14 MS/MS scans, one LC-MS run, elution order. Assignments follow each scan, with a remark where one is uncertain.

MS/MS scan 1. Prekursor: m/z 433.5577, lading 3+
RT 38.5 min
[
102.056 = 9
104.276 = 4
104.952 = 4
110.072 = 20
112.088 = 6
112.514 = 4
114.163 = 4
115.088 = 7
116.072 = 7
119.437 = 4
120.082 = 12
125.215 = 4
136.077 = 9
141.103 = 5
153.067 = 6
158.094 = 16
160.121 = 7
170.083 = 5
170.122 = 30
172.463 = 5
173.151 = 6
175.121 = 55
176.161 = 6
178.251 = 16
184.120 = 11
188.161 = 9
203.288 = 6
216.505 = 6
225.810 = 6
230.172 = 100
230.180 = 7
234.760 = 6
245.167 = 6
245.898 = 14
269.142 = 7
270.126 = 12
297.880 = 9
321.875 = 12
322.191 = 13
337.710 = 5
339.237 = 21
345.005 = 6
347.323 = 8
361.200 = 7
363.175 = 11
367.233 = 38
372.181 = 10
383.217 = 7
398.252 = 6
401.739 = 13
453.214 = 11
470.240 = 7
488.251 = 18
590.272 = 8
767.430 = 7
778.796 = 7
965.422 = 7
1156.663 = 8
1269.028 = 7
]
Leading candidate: none found

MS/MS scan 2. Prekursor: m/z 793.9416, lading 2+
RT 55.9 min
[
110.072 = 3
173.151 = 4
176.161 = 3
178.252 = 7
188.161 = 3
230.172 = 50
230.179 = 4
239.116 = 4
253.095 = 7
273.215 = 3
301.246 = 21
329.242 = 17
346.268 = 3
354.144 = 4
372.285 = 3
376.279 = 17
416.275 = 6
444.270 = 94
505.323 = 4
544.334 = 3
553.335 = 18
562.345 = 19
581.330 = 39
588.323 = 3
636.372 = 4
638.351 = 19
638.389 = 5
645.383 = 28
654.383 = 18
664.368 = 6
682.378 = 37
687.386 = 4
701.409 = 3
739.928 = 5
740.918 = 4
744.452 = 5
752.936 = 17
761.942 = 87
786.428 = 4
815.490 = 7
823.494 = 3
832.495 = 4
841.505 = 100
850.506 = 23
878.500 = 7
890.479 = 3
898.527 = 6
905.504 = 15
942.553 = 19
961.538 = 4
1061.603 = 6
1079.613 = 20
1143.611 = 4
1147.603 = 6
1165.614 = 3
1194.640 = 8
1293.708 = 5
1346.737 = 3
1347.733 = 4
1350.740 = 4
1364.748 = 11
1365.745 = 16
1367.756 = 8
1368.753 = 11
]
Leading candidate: [+229.1629]-VDHTPVM[+15.9949]GEK[+229.1629]
Assignment confidence: secure, 99%
Modified residues: a TMT 6/10/11-plex tag on the N-terminus, oxidation on M7 and a TMT 6/10/11-plex tag on K10
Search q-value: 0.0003
Ions assigned: 110.072 imm(H), 230.172 whole tag, 301.246 a1, 329.242 b1, 354.144 DHT internal, 376.279 y1, 416.275 a2, 444.270 b2, 505.323 y2, 544.334 y3-H2O, 553.335 a3, 562.345 y3, 581.330 b3, 645.383 y4-CH4SO, 654.383 a4, 664.368 b4-H2O, 682.378 b4, 744.452 y5-CH4SO, 761.942 p-CH4SO^2, 841.505 y6-CH4SO, 850.506 a6, 878.500 b6, 905.504 y6, 942.553 y7-CH4SO, 961.538 b7-CH4SO, 1079.613 y8-CH4SO, 1143.611 y8, 1147.603 b9-CH4SO, 1194.640 y9-CH4SO

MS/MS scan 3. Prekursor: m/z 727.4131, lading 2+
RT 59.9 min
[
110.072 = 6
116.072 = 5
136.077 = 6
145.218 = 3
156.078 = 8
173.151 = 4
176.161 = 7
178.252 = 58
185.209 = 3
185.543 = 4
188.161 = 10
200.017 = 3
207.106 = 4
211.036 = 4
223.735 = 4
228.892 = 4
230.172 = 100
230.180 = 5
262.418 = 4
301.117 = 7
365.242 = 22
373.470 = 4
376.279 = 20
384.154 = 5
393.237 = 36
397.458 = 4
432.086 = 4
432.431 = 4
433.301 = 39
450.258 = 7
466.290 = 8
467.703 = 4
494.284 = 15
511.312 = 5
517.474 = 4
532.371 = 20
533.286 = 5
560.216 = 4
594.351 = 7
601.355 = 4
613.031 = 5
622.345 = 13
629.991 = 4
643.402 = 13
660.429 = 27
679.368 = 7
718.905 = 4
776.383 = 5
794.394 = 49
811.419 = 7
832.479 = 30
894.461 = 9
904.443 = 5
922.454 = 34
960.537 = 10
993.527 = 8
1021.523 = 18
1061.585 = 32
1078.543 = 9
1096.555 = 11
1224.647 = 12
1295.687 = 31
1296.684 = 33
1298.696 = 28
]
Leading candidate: [+229.1629]-YTQGDQVGK[+229.1629]
Assignment confidence: secure, 99%
Modified residues: a TMT 6/10/11-plex tag on the N-terminus and a TMT 6/10/11-plex tag on K9
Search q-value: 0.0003
Ions assigned: 136.077 imm(Y), 230.172 whole tag, 301.117 QGD internal, 365.242 a1, 376.279 y1, 393.237 b1, 433.301 y2, 466.290 a2, 494.284 b2, 532.371 y3, 594.351 a3, 622.345 b3, 643.402 y4-NH3, 660.429 y4, 679.368 b4, 718.905 p-NH3^2, 776.383 b5-H2O, 794.394 b5, 832.479 y6, 894.461 a6, 904.443 b6-H2O, 922.454 b6, 960.537 y7, 993.527 a7, 1021.523 b7, 1061.585 y8, 1078.543 b8

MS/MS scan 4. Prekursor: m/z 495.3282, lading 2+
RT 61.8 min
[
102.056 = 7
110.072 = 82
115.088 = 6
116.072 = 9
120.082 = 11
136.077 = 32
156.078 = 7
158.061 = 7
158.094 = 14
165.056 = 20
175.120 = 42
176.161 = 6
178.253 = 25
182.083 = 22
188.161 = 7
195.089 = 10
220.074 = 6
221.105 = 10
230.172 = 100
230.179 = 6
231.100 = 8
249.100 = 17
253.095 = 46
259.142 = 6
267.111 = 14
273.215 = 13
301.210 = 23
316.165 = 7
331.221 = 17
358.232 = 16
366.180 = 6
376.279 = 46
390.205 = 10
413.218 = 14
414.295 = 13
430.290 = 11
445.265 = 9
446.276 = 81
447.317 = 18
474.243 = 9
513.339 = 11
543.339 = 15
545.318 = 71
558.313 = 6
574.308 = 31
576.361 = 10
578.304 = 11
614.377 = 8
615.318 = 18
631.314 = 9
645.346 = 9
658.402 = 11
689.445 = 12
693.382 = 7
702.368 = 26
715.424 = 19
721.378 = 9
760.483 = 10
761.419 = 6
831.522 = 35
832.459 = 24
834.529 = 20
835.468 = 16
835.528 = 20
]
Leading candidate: not identified

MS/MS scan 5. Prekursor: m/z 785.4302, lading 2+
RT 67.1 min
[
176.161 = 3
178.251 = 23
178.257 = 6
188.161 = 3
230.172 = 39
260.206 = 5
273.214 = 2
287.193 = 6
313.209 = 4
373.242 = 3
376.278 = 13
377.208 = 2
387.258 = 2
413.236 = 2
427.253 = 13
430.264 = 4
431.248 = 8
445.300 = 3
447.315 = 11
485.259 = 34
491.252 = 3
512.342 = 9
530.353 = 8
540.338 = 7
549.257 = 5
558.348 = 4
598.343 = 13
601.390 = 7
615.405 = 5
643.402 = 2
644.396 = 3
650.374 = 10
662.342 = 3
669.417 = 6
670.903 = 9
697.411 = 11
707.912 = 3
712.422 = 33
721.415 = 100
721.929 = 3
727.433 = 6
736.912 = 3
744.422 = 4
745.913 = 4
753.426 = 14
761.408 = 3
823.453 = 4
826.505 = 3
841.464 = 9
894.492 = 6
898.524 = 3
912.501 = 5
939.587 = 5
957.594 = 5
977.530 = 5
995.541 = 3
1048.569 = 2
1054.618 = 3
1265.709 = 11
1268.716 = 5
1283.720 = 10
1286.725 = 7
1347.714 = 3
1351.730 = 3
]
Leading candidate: unidentified

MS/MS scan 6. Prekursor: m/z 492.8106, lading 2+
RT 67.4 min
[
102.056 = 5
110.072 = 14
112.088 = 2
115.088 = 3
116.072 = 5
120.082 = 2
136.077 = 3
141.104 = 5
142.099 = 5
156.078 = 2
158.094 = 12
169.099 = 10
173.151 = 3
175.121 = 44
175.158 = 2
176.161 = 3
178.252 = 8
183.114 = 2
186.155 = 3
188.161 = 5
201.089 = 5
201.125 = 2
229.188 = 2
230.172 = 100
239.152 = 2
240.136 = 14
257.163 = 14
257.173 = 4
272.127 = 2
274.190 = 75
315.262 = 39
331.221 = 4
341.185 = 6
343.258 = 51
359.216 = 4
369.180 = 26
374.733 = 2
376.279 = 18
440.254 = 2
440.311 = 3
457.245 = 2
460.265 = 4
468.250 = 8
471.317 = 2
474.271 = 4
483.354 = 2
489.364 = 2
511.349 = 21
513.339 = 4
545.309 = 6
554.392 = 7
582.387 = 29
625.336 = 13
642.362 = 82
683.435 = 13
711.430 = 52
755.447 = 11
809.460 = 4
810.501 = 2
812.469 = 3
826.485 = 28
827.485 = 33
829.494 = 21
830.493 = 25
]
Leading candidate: [+229.1629]-LPAAEVR
Assignment confidence: secure, 99%
Modified residues: a TMT 6/10/11-plex tag on the N-terminus
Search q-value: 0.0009
Ions assigned: 102.056 imm(E), 112.088 imm(R-NH3), 141.104 PA-CO internal, 158.094 y1-NH3, 169.099 PA internal, 175.121 y1, 201.089 AE internal, 230.172 whole tag, 240.136 PAA internal, 257.163 y2-NH3, 272.127 AAE internal, 274.190 y2, 315.262 a1, 343.258 b1, 369.180 PAAE internal, 440.311 b2, 457.245 y4-NH3, 468.250 PAAEV internal, 474.271 y4, 483.354 a3, 511.349 b3, 545.309 y5, 554.392 a4, 582.387 b4, 625.336 y6-NH3, 642.362 y6, 683.435 a5, 711.430 b5, 810.501 b6

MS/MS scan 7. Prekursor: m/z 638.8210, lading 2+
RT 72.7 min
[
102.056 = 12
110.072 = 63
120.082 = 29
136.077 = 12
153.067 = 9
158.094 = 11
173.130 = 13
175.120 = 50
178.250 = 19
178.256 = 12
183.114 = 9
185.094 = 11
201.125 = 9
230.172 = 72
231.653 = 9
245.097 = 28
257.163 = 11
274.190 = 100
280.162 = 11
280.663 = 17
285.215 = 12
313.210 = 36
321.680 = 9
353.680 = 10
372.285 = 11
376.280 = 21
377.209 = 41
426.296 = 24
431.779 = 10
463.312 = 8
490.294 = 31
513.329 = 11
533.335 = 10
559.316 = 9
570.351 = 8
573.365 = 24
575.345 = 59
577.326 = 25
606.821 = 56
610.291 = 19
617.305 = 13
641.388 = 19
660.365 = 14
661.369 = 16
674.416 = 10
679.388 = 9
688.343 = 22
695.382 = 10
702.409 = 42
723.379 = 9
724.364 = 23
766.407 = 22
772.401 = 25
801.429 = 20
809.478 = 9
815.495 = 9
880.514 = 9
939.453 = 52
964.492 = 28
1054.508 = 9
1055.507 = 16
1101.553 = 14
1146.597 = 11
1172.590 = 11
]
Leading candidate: no confident match

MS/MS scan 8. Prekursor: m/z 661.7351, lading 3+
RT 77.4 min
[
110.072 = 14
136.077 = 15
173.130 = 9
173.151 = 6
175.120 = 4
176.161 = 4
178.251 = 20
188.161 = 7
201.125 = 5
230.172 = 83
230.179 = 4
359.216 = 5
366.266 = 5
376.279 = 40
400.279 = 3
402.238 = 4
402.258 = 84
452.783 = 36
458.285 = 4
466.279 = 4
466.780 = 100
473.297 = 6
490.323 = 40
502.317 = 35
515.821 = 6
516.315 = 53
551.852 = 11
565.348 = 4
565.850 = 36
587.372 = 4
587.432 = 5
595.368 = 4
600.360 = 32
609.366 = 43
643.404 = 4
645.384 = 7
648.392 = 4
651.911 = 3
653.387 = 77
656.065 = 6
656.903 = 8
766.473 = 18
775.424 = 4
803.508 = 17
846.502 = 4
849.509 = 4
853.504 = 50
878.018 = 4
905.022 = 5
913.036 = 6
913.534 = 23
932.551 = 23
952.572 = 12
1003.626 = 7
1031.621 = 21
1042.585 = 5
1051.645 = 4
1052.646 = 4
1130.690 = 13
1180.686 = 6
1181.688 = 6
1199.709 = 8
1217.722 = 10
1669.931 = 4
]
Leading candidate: [+229.1629]-K[+229.1629]TDEVVSIYNK[+229.1629]
Assignment confidence: secure, 99%
Modified residues: a TMT 6/10/11-plex tag on the N-terminus, a TMT 6/10/11-plex tag on K1 and a TMT 6/10/11-plex tag on K11
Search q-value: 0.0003
Ions assigned: 136.077 imm(Y), 173.130 SI-CO internal, 201.125 SI internal, 230.172 whole tag, 376.279 y1, 402.258 b3^2, 466.780 b4^2, 473.297 y2-NH3, 490.323 y2, 516.315 b5^2, 565.850 b6^2, 587.432 b1, 600.360 b7-H2O^2, 609.366 b7^2, 653.387 y3, 656.065 p-NH3^3, 656.903 b8-H2O^2, 766.473 y4, 803.508 b3, 853.504 y5, 932.551 b4, 952.572 y6, 1003.626 a5, 1031.621 b5, 1051.645 y7, 1052.646 y7 M+1, 1130.690 b6, 1180.686 y8, 1181.688 y8 M+1, 1199.709 b7-H2O, 1217.722 b7

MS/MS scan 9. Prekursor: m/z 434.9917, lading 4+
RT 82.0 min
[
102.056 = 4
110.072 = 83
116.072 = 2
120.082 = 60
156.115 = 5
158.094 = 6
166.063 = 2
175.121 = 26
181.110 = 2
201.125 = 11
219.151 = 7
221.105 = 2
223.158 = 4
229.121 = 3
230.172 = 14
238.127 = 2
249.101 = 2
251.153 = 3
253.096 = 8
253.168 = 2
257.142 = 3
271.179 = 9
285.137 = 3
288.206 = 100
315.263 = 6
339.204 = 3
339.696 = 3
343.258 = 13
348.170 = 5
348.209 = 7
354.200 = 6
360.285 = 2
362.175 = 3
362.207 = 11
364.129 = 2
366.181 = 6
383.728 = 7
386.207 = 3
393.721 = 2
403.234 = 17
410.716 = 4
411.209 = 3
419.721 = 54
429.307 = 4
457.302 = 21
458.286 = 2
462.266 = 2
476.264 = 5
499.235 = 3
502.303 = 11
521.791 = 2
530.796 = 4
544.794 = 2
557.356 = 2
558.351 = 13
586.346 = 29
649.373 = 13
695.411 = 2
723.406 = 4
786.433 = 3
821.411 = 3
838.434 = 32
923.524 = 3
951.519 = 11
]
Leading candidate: [+229.1629]-LNEHDLHFVDIR
Assignment confidence: secure, 99%
Modified residues: a TMT 6/10/11-plex tag on the N-terminus
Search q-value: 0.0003
Ions assigned: 102.056 imm(E), 110.072 imm(H), 120.082 imm(F), 158.094 y1-NH3, 175.121 y1, 201.125 DL-CO internal, 223.158 LH-CO internal, 229.121 DL internal, 230.172 whole tag, 251.153 LH internal, 253.096 HD internal, 257.142 HF-CO internal, 271.179 y2-NH3, 285.137 HF internal, 288.206 y2, 315.263 a1, 343.258 b1, 362.175 FVD internal, 362.207 b4^2, 366.181 HDL internal, 386.207 y3-NH3, 393.721 y6^2, 403.234 y3, 410.716 b5-H2O^2, 411.209 b5-NH3^2, 419.721 b5^2, 429.307 a2, 457.302 b2, 476.264 b6^2, 499.235 HFVD internal, 502.303 y4, 544.794 b7^2, 558.351 a3, 586.346 b3, 649.373 y5, 695.411 a4, 723.406 b4, 786.433 y6, 821.411 b5-NH3, 838.434 b5, 923.524 a6, 951.519 b6

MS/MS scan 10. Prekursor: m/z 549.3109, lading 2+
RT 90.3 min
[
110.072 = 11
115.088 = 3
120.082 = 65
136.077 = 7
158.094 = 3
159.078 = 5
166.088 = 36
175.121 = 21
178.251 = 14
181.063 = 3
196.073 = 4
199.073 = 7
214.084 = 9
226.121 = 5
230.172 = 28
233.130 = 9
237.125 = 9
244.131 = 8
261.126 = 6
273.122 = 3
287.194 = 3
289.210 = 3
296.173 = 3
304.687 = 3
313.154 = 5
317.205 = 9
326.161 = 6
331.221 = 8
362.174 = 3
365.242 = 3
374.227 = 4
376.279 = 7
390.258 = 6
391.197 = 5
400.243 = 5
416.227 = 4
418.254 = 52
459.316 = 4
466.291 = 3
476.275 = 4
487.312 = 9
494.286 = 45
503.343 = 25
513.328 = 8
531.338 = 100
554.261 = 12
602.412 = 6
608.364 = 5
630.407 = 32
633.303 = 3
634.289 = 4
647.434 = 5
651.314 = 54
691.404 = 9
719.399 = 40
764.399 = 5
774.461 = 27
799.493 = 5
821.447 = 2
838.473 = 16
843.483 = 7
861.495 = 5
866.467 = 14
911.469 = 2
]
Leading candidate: not identified

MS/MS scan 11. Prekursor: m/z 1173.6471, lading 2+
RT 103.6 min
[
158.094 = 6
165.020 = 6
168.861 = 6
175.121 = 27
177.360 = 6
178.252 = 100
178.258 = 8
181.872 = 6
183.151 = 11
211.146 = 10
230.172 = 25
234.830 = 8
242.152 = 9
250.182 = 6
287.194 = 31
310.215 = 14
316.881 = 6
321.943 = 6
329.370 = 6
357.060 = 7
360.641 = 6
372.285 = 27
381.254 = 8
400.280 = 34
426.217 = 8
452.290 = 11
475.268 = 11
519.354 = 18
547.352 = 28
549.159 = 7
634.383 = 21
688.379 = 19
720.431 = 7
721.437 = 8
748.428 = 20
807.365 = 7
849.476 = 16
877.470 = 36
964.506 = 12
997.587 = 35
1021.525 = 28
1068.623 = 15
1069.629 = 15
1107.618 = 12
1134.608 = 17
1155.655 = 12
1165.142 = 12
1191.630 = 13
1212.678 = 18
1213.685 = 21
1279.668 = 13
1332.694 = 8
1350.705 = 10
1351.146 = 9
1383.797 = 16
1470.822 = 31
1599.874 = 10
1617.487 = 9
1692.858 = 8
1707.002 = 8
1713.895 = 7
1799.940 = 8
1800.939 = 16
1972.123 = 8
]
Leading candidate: [+229.1629]-GLFSNESGLGSAPIVAAAAQTR
Assignment confidence: secure, 99%
Modified residues: a TMT 6/10/11-plex tag on the N-terminus
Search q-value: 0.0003
Ions assigned: 158.094 y1-NH3, 175.121 y1, 183.151 PI-CO internal, 211.146 PI internal, 230.172 whole tag, 242.152 VAA internal, 287.194 b1, 310.215 PIV internal, 372.285 a2, 381.254 APIV internal, 400.280 b2, 452.290 PIVAA internal, 475.268 y4, 519.354 a3, 547.352 b3, 634.383 b4, 688.379 y7, 720.431 a5, 748.428 b5, 849.476 a6, 877.470 b6, 964.506 b7, 997.587 y10, 1021.525 b8, 1068.623 y11, 1069.629 y11 M+1, 1134.608 b9, 1155.655 y12, 1165.142 p-NH3^2, 1191.630 b10, 1212.678 y13, 1213.685 y13 M+1, 1799.940 y19, 1800.939 y19 M+1

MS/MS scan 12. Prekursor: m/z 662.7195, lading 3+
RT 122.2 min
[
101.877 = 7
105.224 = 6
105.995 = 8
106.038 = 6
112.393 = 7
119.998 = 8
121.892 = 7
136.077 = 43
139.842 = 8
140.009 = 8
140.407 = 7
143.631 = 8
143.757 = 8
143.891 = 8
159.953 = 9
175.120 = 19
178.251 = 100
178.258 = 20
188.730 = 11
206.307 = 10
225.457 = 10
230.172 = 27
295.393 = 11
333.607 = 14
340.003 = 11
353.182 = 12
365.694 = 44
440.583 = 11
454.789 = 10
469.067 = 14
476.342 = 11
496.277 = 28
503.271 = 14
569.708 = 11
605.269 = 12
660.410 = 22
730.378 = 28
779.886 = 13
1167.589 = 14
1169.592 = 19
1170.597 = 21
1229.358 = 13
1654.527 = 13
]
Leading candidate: [+229.1629]-EHYAILEQLTALLSR
Assignment confidence: probable, 90%
Modified residues: a TMT 6/10/11-plex tag on the N-terminus
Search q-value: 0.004
Ions assigned: 136.077 imm(Y), 175.120 y1, 230.172 whole tag, 365.694 b4^2, 496.277 b2, 660.410 y6, 730.378 b4

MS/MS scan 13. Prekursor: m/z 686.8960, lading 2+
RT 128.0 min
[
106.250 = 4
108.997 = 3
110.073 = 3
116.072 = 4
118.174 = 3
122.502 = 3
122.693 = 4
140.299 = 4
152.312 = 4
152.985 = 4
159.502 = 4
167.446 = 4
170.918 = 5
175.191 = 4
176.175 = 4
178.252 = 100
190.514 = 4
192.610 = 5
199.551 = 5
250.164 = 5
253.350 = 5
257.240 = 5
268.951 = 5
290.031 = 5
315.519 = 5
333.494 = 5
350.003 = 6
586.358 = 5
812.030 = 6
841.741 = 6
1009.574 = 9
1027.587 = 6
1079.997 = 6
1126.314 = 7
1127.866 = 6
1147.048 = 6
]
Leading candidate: unidentified

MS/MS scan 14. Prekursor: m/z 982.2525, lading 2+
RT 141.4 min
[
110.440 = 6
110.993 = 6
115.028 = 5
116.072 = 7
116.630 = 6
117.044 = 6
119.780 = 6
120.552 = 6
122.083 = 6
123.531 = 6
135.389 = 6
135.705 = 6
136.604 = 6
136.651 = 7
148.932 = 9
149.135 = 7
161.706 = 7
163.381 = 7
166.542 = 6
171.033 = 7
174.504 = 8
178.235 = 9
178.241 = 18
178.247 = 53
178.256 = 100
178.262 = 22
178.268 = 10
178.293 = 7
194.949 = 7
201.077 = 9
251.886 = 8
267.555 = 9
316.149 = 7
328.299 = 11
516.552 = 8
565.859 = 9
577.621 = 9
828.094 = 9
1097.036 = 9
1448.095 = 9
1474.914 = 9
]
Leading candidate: unidentified

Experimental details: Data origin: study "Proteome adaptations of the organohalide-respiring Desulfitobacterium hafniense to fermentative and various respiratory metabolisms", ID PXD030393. Species sampled: Desulfitobacterium hafniense DCB-2. Conditions of this sample: strain: DCB-2; material: cells; extract: OFF-Gel peptide fraction; fraction: 05. Protease used: trypsin. Spectra were acquired by HCD fragmentation; the instrument was Orbitrap Fusion Lumos.